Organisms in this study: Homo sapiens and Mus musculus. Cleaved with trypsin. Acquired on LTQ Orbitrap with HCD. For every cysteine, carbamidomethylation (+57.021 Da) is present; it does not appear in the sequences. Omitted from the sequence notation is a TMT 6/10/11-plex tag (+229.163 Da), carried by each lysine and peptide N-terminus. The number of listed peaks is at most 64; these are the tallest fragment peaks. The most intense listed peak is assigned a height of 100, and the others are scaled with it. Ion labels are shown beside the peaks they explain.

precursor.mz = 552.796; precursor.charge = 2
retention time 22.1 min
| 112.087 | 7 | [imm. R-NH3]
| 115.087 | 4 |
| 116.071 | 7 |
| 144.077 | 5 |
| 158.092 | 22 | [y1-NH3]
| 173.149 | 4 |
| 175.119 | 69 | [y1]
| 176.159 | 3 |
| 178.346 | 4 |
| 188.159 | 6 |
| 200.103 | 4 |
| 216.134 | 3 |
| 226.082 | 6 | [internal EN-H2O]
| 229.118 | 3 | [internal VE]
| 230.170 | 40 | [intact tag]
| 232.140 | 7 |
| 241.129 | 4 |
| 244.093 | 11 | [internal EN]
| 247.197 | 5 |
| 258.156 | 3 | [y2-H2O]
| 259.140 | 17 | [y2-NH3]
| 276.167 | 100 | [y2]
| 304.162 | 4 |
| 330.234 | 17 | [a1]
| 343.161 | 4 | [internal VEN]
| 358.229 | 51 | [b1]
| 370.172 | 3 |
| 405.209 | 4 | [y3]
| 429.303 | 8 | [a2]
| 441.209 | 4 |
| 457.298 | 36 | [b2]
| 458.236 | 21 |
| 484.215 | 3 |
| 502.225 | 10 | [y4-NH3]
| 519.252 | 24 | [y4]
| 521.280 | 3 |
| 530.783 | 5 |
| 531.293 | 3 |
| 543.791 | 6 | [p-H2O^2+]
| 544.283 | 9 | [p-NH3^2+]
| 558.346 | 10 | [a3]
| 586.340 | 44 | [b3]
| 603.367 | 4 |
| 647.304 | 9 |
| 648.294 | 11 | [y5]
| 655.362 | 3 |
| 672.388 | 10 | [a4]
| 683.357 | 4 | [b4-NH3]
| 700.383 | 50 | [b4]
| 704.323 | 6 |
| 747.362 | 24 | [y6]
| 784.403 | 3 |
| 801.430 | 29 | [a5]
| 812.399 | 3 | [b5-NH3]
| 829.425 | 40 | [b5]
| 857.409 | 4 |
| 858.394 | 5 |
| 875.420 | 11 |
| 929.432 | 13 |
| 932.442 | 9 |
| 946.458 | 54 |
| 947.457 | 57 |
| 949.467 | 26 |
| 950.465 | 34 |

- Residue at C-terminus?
  R = arginine.

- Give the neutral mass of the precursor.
  1103.577 Da [(m/z − 1.00728) × 2].

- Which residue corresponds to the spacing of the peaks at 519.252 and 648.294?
  Here the gap is 129.042, a match for glutamate (E) with its residue mass of 129.043.

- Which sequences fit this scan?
  QVENETR
P(correct): 0.99

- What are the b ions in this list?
  b1, b2, b3, b4 and b5.

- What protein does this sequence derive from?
  Leucine zipper protein 1 (LUZP1, Q86V48, Homo sapiens), residues 266 to 272 (not unique: other genes encoding it, 1).

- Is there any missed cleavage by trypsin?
  No.

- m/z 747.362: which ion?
  mz=747.362; ion=y6; description=the last 6 residues (VENETR), charge 1+